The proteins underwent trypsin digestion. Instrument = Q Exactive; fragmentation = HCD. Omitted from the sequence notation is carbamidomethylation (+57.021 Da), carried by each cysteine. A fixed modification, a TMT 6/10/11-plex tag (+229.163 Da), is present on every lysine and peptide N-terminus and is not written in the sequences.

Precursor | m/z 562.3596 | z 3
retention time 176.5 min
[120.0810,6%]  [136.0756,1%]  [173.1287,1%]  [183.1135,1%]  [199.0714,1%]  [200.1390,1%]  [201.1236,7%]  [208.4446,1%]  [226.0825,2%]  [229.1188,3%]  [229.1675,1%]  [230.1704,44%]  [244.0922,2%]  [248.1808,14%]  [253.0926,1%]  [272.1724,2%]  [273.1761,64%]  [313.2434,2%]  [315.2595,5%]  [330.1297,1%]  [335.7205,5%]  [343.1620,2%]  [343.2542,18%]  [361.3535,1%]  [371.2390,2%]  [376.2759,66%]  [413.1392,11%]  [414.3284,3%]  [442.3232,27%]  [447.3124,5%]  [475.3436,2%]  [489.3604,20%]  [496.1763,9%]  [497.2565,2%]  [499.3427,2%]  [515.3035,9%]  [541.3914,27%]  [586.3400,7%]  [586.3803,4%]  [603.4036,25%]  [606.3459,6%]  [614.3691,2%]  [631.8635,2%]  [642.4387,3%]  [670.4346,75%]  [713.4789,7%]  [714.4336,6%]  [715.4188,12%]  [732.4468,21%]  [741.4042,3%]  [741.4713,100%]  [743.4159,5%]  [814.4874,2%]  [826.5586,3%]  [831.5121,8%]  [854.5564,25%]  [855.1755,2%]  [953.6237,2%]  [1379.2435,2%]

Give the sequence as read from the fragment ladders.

The precursor at m/z 562.3596 with charge 3+ has a neutral mass of 1684.057 Da.

With water plus a proton (19.018) as the starting point, the y ladder from the C-terminus reads:
y1 376.2759: +357.2581 = K(+229.16)
y2 489.3604: +113.0845 = L/I
y3 603.4036: +114.0432 = N
y4 732.4468: +129.0432 = E
y5 831.5121: +99.0653 = V
From: last y ion; to: whole peptide (MH+); difference: 853.55 = a gap of unknown composition

The b series goes from the N-terminus, and its starting value is a proton (1.007):
b1 343.2542: +342.2469 = L/I with the terminal +229.16
b2 442.3232: +99.0690 = V
b3 541.3914: +99.0682 = V
b4 670.4346: +129.0432 = E
b5 741.4713: +71.0367 = A
b6 854.5564: +113.0851 = L/I
b7 953.6237: +99.0673 = V

So the match is LVVEAIVENLK, and its mass works out to 1684.054 Da. The ladders do not distinguish L from I.

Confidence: very strong, 99%
Interpreted peaks:
* 376.2759 = y1
* 489.3604 = y2
* 603.4036 = y3
* 732.4468 = y4
* 831.5121 = y5
* 343.2542 = b1
* 442.3232 = b2
* 541.3914 = b3
* 670.4346 = b4
* 741.4713 = b5
* 854.5564 = b6
* 953.6237 = b7
* 586.3803 = y3-NH3
* 714.4336 = y4-H2O
* 715.4188 = y4-NH3
* 814.4874 = y5-NH3
* 315.2595 = a1
* 414.3284 = a2
* 642.4387 = a4
* 713.4789 = a5
* 826.5586 = a6
* 201.1236 = int. VE-CO
* 226.0825 = int. EN-H2O
* 229.1188 = int. VE
* 244.0922 = int. EN
* 343.1620 = int. VEN
* 230.1704 = intact tag